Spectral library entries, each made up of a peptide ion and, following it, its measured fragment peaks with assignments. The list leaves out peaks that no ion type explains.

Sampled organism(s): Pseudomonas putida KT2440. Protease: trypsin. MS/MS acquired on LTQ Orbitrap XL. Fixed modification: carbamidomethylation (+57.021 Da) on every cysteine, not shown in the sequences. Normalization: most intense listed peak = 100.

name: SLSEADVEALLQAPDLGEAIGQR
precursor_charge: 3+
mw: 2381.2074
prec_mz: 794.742
mzs: [173.128, 201.123, 213.087, 242.149, 360.199, 528.277, 544.319, 563.794, 730.381, 843.461, 884.399, 902.413, 958.495, 997.492, 1015.486, 1055.545, 1126.586, 1254.639]
intensities: [31, 11, 14, 9, 10, 31, 8, 5, 27, 15, 3, 10, 8, 5, 5, 100, 26, 12]
label: ["a_2", "b_2", "int. PD", "int. LQ", "y_3", "y_10++", "y_5", "y_11++", "y_7", "y_8", "b_9-H2O", "b_9", "y_9", "b_10-H2O", "b_10", "y_10", "y_11", "y_12"]
Confidence in the match: 0.99

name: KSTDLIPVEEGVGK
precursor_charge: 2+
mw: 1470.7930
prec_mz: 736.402
mzs: [129.102, 204.133, 360.222, 432.208, 489.266, 545.292, 611.305, 618.308, 630.382, 640.367, 658.375, 814.428, 927.506, 1040.592, 1256.678, 1343.695]
intensities: [42, 23, 11, 11, 7, 6, 4, 2, 7, 2, 43, 100, 14, 5, 5, 11]
label: ["y_1-H2O", "y_2", "y_4", "b_4", "y_5", "b_5", "int. PVEEGV", "y_6", "a_6", "b_6-H2O", "b_6", "y_8", "y_9", "y_10", "y_12", "y_13"]
Confidence in the match: 0.99